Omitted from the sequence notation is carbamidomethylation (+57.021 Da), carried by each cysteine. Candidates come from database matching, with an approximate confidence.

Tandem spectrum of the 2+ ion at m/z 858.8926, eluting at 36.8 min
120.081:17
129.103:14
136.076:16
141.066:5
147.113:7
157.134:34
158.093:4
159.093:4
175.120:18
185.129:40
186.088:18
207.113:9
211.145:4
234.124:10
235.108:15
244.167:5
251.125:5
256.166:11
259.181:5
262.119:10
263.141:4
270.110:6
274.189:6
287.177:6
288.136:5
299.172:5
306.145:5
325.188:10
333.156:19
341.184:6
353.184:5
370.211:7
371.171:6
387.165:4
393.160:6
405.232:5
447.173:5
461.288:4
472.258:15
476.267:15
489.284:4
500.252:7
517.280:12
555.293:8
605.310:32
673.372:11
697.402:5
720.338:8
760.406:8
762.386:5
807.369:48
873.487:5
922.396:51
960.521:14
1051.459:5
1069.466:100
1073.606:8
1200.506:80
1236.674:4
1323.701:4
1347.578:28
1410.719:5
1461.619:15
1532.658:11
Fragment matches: none made
Putative IDs: none found
Measured neutral mass: 1715.771 Da

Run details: enzyme=trypsin. The mass spectrometer used was Q Exactive HF, with HCD as the fragmentation method.